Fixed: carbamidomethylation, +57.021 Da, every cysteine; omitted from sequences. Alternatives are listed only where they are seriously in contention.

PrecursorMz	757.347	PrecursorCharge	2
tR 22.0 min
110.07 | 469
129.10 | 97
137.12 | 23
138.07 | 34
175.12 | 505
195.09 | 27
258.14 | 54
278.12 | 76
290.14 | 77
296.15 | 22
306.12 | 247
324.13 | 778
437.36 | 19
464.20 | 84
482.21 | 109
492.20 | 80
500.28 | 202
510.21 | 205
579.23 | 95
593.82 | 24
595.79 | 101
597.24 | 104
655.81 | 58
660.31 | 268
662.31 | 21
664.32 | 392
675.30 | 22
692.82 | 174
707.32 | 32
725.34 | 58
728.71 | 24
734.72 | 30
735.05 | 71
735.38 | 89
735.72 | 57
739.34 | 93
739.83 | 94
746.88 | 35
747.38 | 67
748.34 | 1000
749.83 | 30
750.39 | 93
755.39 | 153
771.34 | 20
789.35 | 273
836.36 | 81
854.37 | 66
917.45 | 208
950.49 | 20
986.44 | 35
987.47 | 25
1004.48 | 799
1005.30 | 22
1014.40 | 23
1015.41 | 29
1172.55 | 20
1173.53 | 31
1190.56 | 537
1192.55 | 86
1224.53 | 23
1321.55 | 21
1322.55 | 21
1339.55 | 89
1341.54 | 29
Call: EGHWSKECPIDR
How sure: 99%
Molecular formula: C64H96N20O21S
Theoretical neutral mass: 1512.6780 Da
Backbone bonds with an ion: 10 of 11
Source protein: RNA-binding protein 4 (RBM4, Q9BWF3)
Protein positions: 168-179
Taxon: Homo sapiens
Neutral mass: 1512.679 Da
Fragment ions:
ion	m/z
p-H2O++	748.34
y8	1004.48
b3	324.13
y9	1190.56
y1	175.12
imm H	110.07
y10++	664.32
y6	789.35
y5	660.31
b3-H2O	306.12
y7	917.45
b4	510.21
y4	500.28
y11++	692.82
a4	482.21
b5	597.24
y9++	595.79
b5-H2O	579.23
b7-H2O	836.36
b4-H2O	492.20
y2	290.14
b7	854.37
b6	725.34
KE internal	258.14
b6-H2O	707.32
y9-NH3	1173.53
GH internal	195.09
b10	1224.53
b8	1014.40
b11-NH3	1322.55
b11-H2O	1321.55
y6-H2O	771.34
y9-H2O	1172.55

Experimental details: Sample origin: Homo sapiens. Experimental condition: extract: whole proteome; method: triplex SILAC (light/medium/heavy), basic reversed-phase fractionation, Q Exactive; silac mix: light DMSO, medium lenalidomide 1 uM, heavy lenalidomide 10 uM; fraction: 11. The digesting enzyme was trypsin. Precursors were fragmented using HCD.